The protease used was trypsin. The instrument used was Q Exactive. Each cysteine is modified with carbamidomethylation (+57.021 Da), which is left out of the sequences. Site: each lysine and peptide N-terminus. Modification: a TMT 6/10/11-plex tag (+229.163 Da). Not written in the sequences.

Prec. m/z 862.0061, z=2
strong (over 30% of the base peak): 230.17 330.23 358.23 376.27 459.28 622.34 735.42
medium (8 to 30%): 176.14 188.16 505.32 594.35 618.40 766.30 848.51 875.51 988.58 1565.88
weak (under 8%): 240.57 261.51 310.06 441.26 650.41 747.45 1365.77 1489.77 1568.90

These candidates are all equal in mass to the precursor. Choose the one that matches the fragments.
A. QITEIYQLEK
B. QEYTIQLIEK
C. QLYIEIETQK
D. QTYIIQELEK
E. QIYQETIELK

D, i.e. QTYIIQELEK.

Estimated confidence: 99%
Fragment matches: intact tag = 230.17 | a1 = 330.23 | b1 = 358.23 | y1 = 376.27 | b2-H2O = 441.26 | b2 = 459.28 | y2 = 505.32 | a3 = 594.35 | y3 = 618.40 | b3 = 622.34 | b4 = 735.42 | y4 = 747.45 | b5 = 848.51 | y5 = 875.51 | y6 = 988.58 | y9 = 1365.77